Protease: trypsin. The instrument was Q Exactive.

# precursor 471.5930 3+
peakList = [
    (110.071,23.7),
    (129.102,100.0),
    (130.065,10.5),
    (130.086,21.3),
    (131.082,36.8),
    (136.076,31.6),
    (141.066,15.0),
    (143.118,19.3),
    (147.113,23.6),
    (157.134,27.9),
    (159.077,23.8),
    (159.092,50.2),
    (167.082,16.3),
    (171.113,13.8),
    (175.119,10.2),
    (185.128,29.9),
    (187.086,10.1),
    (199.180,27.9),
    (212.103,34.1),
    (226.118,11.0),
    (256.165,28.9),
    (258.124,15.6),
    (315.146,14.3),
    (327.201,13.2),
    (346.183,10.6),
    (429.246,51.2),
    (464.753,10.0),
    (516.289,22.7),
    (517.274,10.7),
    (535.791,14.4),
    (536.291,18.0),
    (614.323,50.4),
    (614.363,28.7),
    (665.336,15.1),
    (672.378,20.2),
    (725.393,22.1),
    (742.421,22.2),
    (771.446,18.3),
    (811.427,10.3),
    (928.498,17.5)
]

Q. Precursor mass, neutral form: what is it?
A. With 1.00728 as the proton mass, (m/z − 1.00728) × 3 = 1411.757 Da.

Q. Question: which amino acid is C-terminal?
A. K (lysine).

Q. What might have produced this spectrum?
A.
1. ASALAAWQGKPANK	0.99

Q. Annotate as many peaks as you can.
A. y_1-H2O (129.102); y_4 (429.246); immonium W (159.092); y_2 2+ (131.082); b_3-H2O (212.103); int ALA (256.165); y_6 (614.363); b_2 (159.077); y_1 (147.113); y_7 (742.421); y_7-NH3 (725.393); y_1-NH3 (130.086); y_10 2+ iso1 (536.291); y_8 (928.498); b_2-H2O (141.066); y_10 2+ (535.791); int ALAA (327.201); y_8 2+ (464.753)

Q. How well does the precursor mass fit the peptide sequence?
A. The calculated m/z is 471.5930, so the error is 0.0 ppm.

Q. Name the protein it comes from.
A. Fructose-bisphosphate aldolase (aldob, A0A8C4EGH7), residues 356 to 369.

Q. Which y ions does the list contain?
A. y1, y2, y4, y6, y7, y8 and y10.